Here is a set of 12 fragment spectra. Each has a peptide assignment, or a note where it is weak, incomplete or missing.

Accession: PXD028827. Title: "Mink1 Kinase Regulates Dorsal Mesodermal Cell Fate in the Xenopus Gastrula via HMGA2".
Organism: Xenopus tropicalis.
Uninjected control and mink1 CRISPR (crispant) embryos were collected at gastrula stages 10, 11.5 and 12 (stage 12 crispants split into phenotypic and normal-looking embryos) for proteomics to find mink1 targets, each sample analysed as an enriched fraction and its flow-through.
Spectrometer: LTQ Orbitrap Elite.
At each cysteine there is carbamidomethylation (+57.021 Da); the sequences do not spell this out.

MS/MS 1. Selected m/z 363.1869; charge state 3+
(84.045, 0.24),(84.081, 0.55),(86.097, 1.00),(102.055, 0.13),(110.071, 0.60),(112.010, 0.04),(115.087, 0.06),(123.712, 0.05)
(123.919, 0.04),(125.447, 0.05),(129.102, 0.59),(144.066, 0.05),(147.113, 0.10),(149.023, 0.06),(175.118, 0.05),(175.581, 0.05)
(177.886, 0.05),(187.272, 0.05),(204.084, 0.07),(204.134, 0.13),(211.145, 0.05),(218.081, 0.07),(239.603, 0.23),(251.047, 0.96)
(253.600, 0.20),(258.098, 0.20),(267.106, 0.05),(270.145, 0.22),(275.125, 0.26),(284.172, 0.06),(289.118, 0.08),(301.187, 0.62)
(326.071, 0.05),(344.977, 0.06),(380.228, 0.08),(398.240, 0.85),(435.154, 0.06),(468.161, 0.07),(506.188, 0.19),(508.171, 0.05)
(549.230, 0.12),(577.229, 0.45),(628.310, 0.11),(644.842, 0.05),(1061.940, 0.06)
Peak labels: 84.081 Imm-K-NH3, 86.097 Imm-L/I, 110.071 Imm-H, 129.102 y_1-H2O, 147.113 y_1, 204.134 y_2, 211.145 IP internal, 218.081 b_3^2+, 253.600 b_4^2+, 275.125 b_2, 289.118 b_5^2+, 301.187 y_3, 380.228 y_4-H2O, 398.240 y_4, 435.154 b_3, 506.188 b_4, 549.230 a_5, 577.229 b_5
Assignment: HHCAAIPPGK
Probability: 99%
Precursor mass error: -0.4 ppm

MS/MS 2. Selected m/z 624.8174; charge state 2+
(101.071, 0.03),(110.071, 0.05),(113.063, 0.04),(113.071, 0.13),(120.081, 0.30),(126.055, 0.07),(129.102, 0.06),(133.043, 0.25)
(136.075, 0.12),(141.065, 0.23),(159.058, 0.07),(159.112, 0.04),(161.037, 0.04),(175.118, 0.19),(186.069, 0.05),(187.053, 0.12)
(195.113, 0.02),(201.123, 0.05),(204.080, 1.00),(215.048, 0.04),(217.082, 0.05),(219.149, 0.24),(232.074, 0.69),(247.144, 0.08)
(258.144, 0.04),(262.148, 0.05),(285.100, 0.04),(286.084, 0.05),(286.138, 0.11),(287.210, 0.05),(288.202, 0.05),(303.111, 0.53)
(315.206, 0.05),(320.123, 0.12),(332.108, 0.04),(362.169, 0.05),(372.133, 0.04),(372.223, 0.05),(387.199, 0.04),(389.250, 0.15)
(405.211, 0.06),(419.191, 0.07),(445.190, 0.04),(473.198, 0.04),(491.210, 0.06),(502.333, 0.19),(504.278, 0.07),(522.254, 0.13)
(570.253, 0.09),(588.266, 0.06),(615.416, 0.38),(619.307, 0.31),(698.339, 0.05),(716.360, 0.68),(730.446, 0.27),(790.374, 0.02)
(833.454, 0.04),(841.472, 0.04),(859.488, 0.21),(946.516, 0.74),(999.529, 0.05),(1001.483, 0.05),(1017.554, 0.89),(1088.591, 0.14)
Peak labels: 133.043 a_1, 175.118 y_1, 204.080 a_2, 217.082 SE internal, 232.074 b_2, 285.100 b_3-H2O, 288.202 y_2, 303.111 b_3, 332.108 SED internal, 372.133 b_4-H2O, 372.223 y_3-NH3, 389.250 y_3, 445.190 SEDI internal, 502.333 y_4, 615.416 y_5, 730.446 y_6, 841.472 y_7-H2O, 859.488 y_7, 946.516 y_8, 1017.554 y_9, 1088.591 y_10
Assignment: CAASEDIITLR
Probability: 99%
Precursor mass error: +1.8 ppm

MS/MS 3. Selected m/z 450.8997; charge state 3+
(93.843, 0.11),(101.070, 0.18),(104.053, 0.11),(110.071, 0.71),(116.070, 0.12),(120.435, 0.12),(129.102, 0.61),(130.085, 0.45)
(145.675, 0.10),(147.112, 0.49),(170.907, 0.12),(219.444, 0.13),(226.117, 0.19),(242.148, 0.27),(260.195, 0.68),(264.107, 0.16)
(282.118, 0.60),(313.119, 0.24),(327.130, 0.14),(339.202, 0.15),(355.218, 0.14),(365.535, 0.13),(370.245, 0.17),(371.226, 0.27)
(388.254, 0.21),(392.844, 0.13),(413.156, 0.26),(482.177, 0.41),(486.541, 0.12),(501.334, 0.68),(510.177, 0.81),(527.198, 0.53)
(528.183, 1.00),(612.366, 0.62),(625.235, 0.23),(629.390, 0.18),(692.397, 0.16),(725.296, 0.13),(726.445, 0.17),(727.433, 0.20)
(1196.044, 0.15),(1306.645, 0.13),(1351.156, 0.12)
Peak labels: 101.070 Imm-Q, 104.053 Imm-M, 110.071 Imm-H, 129.102 y_1-H2O, 130.085 y_1-NH3, 147.112 y_1, 226.117 PQ internal, 242.148 QI internal, 260.195 y_2, 264.107 b_3-H2O, 282.118 b_3, 313.119 b_6^2+, 339.202 PQI internal, 370.245 y_3-H2O, 371.226 y_3-NH3, 388.254 y_3, 413.156 b_4, 501.334 y_4, 510.177 b_5-H2O, 528.183 b_5, 612.366 y_5-NH3, 625.235 b_6, 629.390 y_5, 726.445 y_6
Assignment: SGHMN(deam)PPQIQLK
Probability: 98%
Precursor mass error: +0.8 ppm

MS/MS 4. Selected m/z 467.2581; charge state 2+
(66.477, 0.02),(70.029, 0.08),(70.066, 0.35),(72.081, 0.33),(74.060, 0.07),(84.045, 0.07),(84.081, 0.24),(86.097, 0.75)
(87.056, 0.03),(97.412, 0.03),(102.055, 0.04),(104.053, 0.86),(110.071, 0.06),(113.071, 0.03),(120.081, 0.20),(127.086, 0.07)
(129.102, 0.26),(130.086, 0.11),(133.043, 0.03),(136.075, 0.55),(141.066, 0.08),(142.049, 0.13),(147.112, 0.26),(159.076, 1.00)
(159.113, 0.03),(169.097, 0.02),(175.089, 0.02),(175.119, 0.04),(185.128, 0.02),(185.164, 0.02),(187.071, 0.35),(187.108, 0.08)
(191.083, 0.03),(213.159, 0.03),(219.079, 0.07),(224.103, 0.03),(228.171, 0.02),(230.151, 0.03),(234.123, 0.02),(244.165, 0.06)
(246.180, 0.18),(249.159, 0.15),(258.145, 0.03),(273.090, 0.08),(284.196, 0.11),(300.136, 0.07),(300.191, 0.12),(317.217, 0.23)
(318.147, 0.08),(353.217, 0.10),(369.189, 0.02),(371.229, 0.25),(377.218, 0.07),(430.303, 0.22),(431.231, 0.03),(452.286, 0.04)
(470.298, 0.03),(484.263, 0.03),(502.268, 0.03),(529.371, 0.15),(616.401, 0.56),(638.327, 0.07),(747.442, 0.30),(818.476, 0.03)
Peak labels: 72.081 Imm-V, 84.081 Imm-K-NH3, 86.097 Imm-L/I, 104.053 Imm-M, 129.102 y_1-H2O, 130.086 y_1-NH3, 147.112 y_1, 159.076 a_2, 159.113 SV-CO internal, 169.097 SV-H2O internal, 185.128 LA internal, 185.164 VL-CO internal, 187.071 b_2, 187.108 SV internal, 191.083 MS-CO internal, 213.159 VL internal, 219.079 MS internal, 228.171 y_2-H2O, 246.180 y_2, 284.196 VLA internal, 300.136 MSV-H2O internal, 300.191 y_3-NH3, 317.217 y_3, 318.147 MSV internal, 371.229 SVLA internal, 430.303 y_4, 431.231 MSVL internal, 529.371 y_5, 616.401 y_6, 747.442 y_7, 818.476 y_8
Assignment: N(deam)AMSVLAVK
Probability: 99%
Precursor mass error: +1.7 ppm

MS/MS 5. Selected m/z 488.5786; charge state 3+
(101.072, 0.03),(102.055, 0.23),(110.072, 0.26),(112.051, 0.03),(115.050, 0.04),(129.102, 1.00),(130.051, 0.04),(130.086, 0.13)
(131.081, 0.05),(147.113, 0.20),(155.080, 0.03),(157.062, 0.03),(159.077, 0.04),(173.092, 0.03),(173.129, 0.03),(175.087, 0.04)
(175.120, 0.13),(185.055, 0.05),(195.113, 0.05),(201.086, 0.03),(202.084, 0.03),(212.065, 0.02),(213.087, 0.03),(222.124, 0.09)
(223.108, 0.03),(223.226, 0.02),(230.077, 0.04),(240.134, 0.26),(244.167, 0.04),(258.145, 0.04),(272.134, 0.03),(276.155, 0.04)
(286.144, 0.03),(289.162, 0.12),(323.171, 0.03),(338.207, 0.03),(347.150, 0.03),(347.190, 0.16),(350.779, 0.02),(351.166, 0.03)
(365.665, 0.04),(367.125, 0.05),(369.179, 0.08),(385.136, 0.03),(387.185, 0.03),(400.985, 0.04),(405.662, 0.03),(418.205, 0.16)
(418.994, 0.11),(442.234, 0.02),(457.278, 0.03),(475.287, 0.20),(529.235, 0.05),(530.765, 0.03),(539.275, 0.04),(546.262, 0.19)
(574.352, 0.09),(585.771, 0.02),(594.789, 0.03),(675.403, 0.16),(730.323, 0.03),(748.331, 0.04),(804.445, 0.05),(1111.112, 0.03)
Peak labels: 102.055 a_1, 129.102 y_1-H2O, 130.086 y_1-NH3, 147.113 y_1, 240.134 b_2-H2O, 258.145 b_2, 276.155 y_2, 338.207 y_6^2+, 347.190 y_3, 369.179 b_3-H2O, 387.185 b_3, 457.278 y_4-H2O, 475.287 y_4, 530.765 y_10-NH3^2+, 539.275 y_10^2+, 574.352 y_5, 594.789 b_11^2+, 675.403 y_6, 804.445 y_7
Assignment: EKEN(deam)GTETVKAEK
Probability: 99%
Precursor mass error: -0.8 ppm

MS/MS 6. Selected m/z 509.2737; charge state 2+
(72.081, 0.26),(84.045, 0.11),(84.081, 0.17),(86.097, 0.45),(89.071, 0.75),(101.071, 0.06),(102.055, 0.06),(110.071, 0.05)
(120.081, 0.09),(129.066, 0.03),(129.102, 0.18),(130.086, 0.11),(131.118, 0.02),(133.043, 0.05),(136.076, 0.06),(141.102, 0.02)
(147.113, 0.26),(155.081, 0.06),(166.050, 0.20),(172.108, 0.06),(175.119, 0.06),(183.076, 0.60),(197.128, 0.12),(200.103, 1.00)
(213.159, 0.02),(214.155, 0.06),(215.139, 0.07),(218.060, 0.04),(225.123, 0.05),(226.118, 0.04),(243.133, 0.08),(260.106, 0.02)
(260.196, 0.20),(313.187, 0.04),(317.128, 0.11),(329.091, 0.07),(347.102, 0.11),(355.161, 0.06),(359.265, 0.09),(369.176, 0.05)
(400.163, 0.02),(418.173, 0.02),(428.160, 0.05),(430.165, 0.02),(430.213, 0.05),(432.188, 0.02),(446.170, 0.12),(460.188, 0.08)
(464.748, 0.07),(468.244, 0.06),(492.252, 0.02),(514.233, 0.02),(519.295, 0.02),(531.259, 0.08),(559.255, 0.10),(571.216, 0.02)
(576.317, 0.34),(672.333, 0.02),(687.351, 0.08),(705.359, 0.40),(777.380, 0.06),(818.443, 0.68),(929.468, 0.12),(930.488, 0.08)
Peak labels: 72.081 Imm-V, 84.045 Imm-E-H2O, 84.081 Imm-K-NH3, 86.097 Imm-L/I, 101.071 Imm-Q, 102.055 Imm-E, 129.102 y_1-H2O, 130.086 y_1-NH3, 133.043 Imm-C(cam), 147.113 y_1, 172.108 a_2, 183.076 b_2-NH3, 200.103 b_2, 213.159 VI internal, 215.139 LE-CO internal, 218.060 GC internal, 225.123 LE-H2O internal, 243.133 LE internal, 260.106 CV internal, 260.196 y_2, 313.187 b_3, 317.128 GCV internal, 329.091 EGC-H2O internal, 347.102 EGC internal, 359.265 y_3, 430.213 GCVI internal, 446.170 EGCV internal, 460.188 LEGC internal, 464.748 y_8-H2O^2+, 519.295 y_4, 576.317 y_5, 687.351 y_6-H2O, 705.359 y_6, 818.443 y_7, 929.468 y_8-NH3
Assignment: AQLEGCVIK
Probability: 99%
Precursor mass error: +0.4 ppm
Species: Xenopus tropicalis

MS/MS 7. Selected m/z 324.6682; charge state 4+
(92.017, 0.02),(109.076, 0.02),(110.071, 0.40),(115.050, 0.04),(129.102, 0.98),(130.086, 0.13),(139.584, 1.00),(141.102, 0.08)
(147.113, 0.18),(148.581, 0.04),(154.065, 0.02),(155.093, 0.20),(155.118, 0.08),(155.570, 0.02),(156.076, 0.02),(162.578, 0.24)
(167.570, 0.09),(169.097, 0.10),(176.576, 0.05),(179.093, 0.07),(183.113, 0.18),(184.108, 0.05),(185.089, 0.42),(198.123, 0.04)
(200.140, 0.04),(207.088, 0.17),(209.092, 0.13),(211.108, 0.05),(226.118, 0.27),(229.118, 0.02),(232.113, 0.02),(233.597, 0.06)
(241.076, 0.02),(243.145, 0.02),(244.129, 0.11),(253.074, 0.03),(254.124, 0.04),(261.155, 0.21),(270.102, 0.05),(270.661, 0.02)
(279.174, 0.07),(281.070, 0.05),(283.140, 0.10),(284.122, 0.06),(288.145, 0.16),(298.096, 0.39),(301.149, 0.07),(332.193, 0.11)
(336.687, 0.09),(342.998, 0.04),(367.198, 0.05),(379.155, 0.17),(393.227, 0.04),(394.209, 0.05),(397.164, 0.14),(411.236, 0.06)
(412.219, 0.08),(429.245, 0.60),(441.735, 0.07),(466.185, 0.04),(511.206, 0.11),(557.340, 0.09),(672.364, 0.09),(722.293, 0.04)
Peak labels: 110.071 Imm-H, 129.102 y_1-H2O, 130.086 y_1-NH3, 147.113 y_1, 243.145 y_2-H2O, 244.129 y_2-NH3, 261.155 y_2, 270.102 a_2, 270.661 y_5-NH3^2+, 279.174 y_5^2+, 283.140 PAN internal, 298.096 b_2, 332.193 y_3, 336.687 y_6^2+, 379.155 b_3-H2O, 393.227 y_7^2+, 397.164 b_3, 411.236 y_4-H2O, 412.219 y_4-NH3, 429.245 y_4, 441.735 y_8-NH3^2+, 511.206 b_4, 557.340 y_5, 672.364 y_6, 722.293 b_6-NH3
Assignment: HCVNLDKPANK
Probability: 99%
Precursor mass error: -1.2 ppm
Species: Xenopus tropicalis

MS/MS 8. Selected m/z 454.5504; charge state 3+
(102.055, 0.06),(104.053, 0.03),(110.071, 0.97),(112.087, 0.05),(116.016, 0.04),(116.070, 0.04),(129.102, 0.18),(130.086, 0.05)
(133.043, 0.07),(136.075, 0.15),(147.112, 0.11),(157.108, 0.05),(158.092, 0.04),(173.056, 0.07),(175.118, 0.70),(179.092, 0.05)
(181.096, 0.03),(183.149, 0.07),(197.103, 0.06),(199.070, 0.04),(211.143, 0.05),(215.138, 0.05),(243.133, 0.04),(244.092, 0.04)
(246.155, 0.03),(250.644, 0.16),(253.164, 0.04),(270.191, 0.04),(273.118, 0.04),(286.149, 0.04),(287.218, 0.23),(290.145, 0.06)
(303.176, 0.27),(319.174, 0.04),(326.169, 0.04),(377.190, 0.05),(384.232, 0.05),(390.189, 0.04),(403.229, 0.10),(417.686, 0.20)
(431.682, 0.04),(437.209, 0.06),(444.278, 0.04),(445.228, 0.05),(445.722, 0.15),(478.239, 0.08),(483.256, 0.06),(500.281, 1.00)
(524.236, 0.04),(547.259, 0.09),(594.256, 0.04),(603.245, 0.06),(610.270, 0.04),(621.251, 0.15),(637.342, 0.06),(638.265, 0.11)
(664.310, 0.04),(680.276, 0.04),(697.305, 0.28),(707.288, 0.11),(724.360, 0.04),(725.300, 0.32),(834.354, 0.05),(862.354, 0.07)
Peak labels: 110.071 Imm-H, 112.087 Imm-R-NH3, 133.043 Imm-C(cam), 136.075 Imm-Y, 157.108 y_1-H2O, 158.092 y_1-NH3, 175.118 y_1, 183.149 PL-CO internal, 197.103 b_2-NH3, 211.143 PL internal, 250.644 y_4^2+, 273.118 y_2-NH3, 290.145 y_2, 319.174 y_5^2+, 326.169 PLD internal, 377.190 b_3, 403.229 y_3, 431.682 b_7^2+, 478.239 b_4, 483.256 y_4-NH3, 500.281 y_4, 594.256 b_10^2+, 610.270 a_5, 621.251 b_5-NH3, 637.342 y_5, 638.265 b_5, 697.305 a_6, 707.288 b_6-H2O, 724.360 y_6, 725.300 b_6, 834.354 a_7, 862.354 b_7
Assignment: RGYTCSHPLDR
Probability: 99%
Precursor mass error: -0.9 ppm

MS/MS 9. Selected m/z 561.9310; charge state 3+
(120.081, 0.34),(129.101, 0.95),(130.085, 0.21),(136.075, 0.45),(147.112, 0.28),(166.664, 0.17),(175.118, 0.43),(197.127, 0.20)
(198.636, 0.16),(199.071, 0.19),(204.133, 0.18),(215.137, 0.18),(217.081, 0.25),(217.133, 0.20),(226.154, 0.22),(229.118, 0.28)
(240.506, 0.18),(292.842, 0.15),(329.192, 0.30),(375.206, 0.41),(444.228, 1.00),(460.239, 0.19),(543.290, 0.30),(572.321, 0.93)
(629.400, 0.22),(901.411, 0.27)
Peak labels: 120.081 Imm-F, 129.101 y_1-H2O, 130.085 y_1-NH3, 147.112 y_1, 226.154 b_2, 229.118 LN(deam) internal, 375.206 y_3, 444.228 y_4-H3PO4, 543.290 y_5-H3PO4, 572.321 b_5, 901.411 y_8-H3PO4
Assignment: KPFAQLN(deam)ENVS(ph)PMK
Probability: 50%
Other possibilities: KPFAQLNEN(deam)VS(ph)PMK [45%]
The doubt is over which residue is modified.

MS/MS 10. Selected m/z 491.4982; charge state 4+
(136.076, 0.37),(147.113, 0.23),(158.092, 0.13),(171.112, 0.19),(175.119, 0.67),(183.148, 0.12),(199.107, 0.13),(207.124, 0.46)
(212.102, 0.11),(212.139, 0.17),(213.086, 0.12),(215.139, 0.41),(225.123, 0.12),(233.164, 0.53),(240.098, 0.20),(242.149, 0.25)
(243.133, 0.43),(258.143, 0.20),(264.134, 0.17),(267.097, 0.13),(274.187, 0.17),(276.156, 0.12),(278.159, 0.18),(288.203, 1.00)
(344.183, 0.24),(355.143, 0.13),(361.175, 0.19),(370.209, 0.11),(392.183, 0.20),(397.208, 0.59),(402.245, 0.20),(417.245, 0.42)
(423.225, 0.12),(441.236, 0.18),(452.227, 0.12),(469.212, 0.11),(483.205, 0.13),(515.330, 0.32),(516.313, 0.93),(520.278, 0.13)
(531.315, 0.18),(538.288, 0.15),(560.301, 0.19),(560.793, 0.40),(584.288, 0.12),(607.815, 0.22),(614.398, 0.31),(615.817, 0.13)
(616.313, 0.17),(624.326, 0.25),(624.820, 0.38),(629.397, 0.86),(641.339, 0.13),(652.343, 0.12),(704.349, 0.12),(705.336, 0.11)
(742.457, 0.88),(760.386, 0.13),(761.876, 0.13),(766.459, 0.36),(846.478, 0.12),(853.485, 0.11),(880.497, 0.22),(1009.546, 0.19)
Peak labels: 158.092 y_1-NH3, 171.112 TP-CO internal, 175.119 y_1, 199.107 TP internal, 215.139 a_2, 225.123 b_2-H2O, 243.133 b_2, 288.203 y_2, 344.183 b_3, 355.143 PPC internal, 417.245 y_3, 423.225 b_4-H2O, 441.236 b_4, 483.205 PPCQ internal, 516.313 y_4, 520.278 b_5-H2O, 538.288 b_5, 560.301 y_9-H2O^2+, 560.793 y_9-NH3^2+, 624.326 y_10-H2O^2+, 624.820 y_10-NH3^2+, 629.397 y_5, 704.349 y_11-H2O^2+, 761.876 y_12^2+, 766.459 y_6, 880.497 y_7, 1009.546 y_8
Assignment: IETPPCQQENHLVELR
Probability: 99%
Precursor mass error: +0.4 ppm

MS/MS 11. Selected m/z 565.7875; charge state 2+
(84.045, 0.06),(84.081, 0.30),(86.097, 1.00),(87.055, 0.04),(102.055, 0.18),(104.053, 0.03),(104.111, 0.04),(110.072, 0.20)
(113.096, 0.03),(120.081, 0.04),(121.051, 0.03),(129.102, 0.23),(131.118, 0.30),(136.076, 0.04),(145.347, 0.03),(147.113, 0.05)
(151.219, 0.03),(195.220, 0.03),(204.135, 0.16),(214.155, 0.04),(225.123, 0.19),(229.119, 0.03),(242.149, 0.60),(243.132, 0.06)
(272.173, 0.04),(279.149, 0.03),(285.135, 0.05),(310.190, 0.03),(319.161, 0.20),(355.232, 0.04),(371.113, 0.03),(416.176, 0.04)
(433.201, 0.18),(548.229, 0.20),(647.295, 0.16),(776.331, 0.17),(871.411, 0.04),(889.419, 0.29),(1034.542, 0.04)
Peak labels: 84.045 Imm-E-H2O, 84.081 Imm-K-NH3, 86.097 Imm-L/I, 87.055 Imm-N, 102.055 Imm-E, 129.102 y_1-H2O, 147.113 y_1, 204.135 y_2, 214.155 a_2, 225.123 b_2-NH3, 229.119 EV internal, 242.149 b_2, 243.132 IE internal, 319.161 y_3, 355.232 b_3, 416.176 y_4-NH3, 433.201 y_4, 548.229 y_5, 647.295 y_6, 776.331 y_7, 871.411 y_8-H2O, 889.419 y_8
Assignment: LQIEVDNN(deam)GK
Probability: 98%
Precursor mass error: -0.9 ppm

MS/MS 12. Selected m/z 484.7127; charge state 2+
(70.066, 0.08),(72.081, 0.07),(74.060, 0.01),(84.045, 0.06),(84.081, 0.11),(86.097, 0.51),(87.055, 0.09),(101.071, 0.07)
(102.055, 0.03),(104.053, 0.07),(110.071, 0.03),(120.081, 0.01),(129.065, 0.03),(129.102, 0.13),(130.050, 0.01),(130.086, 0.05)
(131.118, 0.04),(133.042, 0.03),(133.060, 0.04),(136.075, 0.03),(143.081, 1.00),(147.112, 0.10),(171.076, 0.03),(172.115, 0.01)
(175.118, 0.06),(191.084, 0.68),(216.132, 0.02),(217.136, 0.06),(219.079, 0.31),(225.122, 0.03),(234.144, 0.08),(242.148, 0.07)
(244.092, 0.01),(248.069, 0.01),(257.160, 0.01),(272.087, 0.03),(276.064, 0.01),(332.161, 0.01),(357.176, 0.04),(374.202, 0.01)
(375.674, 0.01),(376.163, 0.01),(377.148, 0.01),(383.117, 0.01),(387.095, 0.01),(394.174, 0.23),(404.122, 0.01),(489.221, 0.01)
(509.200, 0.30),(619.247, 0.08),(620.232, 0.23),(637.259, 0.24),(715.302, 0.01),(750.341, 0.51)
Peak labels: 84.045 Imm-Q-NH3, 84.081 Imm-K-NH3, 86.097 Imm-L/I, 101.071 Imm-Q, 104.053 Imm-M, 129.102 y_1-H2O, 130.086 y_1-NH3, 133.042 Imm-C(cam), 147.112 y_1, 191.084 a_2, 216.132 y_2-H2O, 219.079 b_2, 234.144 y_2, 242.148 LQ internal, 244.092 QD internal, 248.069 CS internal, 276.064 DC internal, 332.161 b_3, 357.176 LQD internal, 375.674 y_6^2+, 376.163 y_3-H2O, 377.148 y_3-NH3, 394.174 y_3, 404.122 QDC internal, 509.200 y_4, 619.247 y_5-H2O, 620.232 y_5-NH3, 637.259 y_5, 750.341 y_6
Assignment: SMLQDCSK
Probability: 99%
Precursor mass error: +0.6 ppm
Species: Xenopus tropicalis